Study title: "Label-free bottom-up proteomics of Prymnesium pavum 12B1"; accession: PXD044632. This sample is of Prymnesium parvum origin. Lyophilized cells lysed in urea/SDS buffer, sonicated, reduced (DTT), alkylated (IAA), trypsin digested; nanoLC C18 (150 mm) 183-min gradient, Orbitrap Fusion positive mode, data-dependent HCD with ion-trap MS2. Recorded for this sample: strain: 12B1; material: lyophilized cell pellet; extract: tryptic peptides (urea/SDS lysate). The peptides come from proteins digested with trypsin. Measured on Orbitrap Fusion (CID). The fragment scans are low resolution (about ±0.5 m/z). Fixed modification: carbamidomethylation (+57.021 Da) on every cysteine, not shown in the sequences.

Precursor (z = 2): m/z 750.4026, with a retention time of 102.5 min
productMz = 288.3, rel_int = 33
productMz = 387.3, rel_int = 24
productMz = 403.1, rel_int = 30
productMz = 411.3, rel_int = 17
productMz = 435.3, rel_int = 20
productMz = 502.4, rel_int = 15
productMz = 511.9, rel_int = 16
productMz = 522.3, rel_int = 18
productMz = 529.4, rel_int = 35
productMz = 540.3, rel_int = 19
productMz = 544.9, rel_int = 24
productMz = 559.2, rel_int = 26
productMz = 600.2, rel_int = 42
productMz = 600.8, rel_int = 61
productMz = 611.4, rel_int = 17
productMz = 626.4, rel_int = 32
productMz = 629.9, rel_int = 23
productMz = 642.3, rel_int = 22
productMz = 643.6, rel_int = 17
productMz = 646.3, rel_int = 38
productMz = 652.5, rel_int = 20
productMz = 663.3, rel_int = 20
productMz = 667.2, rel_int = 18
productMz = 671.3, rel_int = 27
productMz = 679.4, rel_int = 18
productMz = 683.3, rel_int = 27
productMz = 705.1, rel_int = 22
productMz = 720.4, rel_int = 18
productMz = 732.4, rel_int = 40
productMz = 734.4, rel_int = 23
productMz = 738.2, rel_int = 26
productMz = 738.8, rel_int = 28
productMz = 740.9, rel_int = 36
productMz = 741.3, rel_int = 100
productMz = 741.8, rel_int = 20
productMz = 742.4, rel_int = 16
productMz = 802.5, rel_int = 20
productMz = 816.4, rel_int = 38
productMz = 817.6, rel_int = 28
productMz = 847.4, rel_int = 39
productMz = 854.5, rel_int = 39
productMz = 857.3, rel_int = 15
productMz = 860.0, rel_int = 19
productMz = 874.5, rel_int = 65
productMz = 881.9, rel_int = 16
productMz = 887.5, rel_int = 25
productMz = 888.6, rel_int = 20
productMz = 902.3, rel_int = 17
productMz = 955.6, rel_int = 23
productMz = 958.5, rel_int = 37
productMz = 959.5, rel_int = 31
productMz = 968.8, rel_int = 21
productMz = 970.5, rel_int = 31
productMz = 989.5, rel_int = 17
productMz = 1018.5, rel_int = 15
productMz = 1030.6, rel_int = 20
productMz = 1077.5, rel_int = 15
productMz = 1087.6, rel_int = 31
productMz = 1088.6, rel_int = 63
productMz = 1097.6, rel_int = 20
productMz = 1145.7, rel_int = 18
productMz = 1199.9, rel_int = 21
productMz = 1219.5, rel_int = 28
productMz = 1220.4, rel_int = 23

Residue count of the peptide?
Peptide length = 15 residues.

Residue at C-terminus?
R, arginine.

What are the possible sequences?
- GAILDGVDLSGVDLR 0.99

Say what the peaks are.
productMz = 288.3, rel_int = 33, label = y2
productMz = 387.3, rel_int = 24, label = n/a
productMz = 403.1, rel_int = 30, label = y3
productMz = 411.3, rel_int = 17, label = n/a
productMz = 435.3, rel_int = 20, label = n/a
productMz = 502.4, rel_int = 15, label = y4
productMz = 511.9, rel_int = 16, label = n/a
productMz = 522.3, rel_int = 18, label = n/a
productMz = 529.4, rel_int = 35, label = n/a
productMz = 540.3, rel_int = 19, label = n/a
productMz = 544.9, rel_int = 24, label = n/a
productMz = 559.2, rel_int = 26, label = y5
productMz = 600.2, rel_int = 42, label = n/a
productMz = 600.8, rel_int = 61, label = n/a
productMz = 611.4, rel_int = 17, label = n/a
productMz = 626.4, rel_int = 32, label = b7
productMz = 629.9, rel_int = 23, label = y12^2+
productMz = 642.3, rel_int = 22, label = n/a
productMz = 643.6, rel_int = 17, label = n/a
productMz = 646.3, rel_int = 38, label = y6
productMz = 652.5, rel_int = 20, label = n/a
productMz = 663.3, rel_int = 20, label = n/a
productMz = 667.2, rel_int = 18, label = n/a
productMz = 671.3, rel_int = 27, label = n/a
productMz = 679.4, rel_int = 18, label = n/a
productMz = 683.3, rel_int = 27, label = n/a
productMz = 705.1, rel_int = 22, label = n/a
productMz = 720.4, rel_int = 18, label = n/a
productMz = 732.4, rel_int = 40, label = n/a
productMz = 734.4, rel_int = 23, label = n/a
productMz = 738.2, rel_int = 26, label = n/a
productMz = 738.8, rel_int = 28, label = n/a
productMz = 740.9, rel_int = 36, label = n/a
productMz = 741.3, rel_int = 100, label = n/a
productMz = 741.8, rel_int = 20, label = n/a
productMz = 742.4, rel_int = 16, label = n/a
productMz = 802.5, rel_int = 20, label = n/a
productMz = 816.4, rel_int = 38, label = n/a
productMz = 817.6, rel_int = 28, label = n/a
productMz = 847.4, rel_int = 39, label = n/a
productMz = 854.5, rel_int = 39, label = b9
productMz = 857.3, rel_int = 15, label = n/a
productMz = 860.0, rel_int = 19, label = n/a
productMz = 874.5, rel_int = 65, label = y8
productMz = 881.9, rel_int = 16, label = n/a
productMz = 887.5, rel_int = 25, label = n/a
productMz = 888.6, rel_int = 20, label = n/a
productMz = 902.3, rel_int = 17, label = n/a
productMz = 955.6, rel_int = 23, label = n/a
productMz = 958.5, rel_int = 37, label = n/a
productMz = 959.5, rel_int = 31, label = n/a
productMz = 968.8, rel_int = 21, label = n/a
productMz = 970.5, rel_int = 31, label = n/a
productMz = 989.5, rel_int = 17, label = n/a
productMz = 1018.5, rel_int = 15, label = n/a
productMz = 1030.6, rel_int = 20, label = y10
productMz = 1077.5, rel_int = 15, label = n/a
productMz = 1087.6, rel_int = 31, label = n/a
productMz = 1088.6, rel_int = 63, label = n/a
productMz = 1097.6, rel_int = 20, label = b12
productMz = 1145.7, rel_int = 18, label = y11
productMz = 1199.9, rel_int = 21, label = n/a
productMz = 1219.5, rel_int = 28, label = n/a
productMz = 1220.4, rel_int = 23, label = n/a

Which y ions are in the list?
y2, y3, y4, y5, y6, y8, y10, y11 and y12.

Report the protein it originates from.
Potassium channel tetramerisation-type BTB domain-containing protein (AB1Y20_014268, A0AB34IFU2), residues 322 to 336.